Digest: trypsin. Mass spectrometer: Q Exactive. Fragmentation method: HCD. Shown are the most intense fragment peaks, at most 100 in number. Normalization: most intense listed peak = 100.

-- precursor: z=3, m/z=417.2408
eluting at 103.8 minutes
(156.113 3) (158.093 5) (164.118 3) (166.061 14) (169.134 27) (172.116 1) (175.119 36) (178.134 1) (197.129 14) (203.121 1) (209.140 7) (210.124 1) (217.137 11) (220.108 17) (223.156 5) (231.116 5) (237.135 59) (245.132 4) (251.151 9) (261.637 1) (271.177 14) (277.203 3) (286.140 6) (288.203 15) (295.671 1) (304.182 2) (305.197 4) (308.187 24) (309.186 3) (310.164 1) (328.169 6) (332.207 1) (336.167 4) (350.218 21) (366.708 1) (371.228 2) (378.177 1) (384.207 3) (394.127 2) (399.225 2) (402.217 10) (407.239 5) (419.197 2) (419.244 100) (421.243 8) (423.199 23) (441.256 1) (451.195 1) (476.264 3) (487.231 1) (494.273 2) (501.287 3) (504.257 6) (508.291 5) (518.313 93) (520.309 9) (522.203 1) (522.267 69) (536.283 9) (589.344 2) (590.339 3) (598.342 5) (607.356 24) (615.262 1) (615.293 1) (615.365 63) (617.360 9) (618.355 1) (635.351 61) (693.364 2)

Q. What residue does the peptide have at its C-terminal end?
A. R, that is, arginine.

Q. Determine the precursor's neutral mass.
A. Multiplying (m/z − 1.00728) by 3 gives a neutral mass of 1248.701 Da.

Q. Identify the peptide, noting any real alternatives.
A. VHIGDLPVMLR 99%

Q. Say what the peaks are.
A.
ion	m/z
y3	419.244
y4	518.313
b5	522.267
y5	615.365
b6	635.351
b2	237.135
y1	175.119
internal PV-CO	169.134
y5++	308.187
a6	607.356
internal HIGD	423.199
b3	350.218
y2	288.203
y2-NH3	271.177
internal PV	197.129
internal ML-CO	217.137
y3-NH3	402.217
internal HI	251.151
a2	209.140
b5-H2O	504.257
internal PVM	328.169
internal IGD	286.140
internal HI-CO	223.156
y1-NH3	158.093
y5-NH3	598.342
internal VM	231.116
b4	407.239
internal ML	245.132
y4-NH3	501.287
a5	494.273
internal IGDL	399.225
internal VM-CO	203.121
b3-H2O	332.207
internal LPVM	441.256
b7++	366.708
b5++	261.637
y3++	210.124

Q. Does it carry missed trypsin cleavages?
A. The peptide contains none.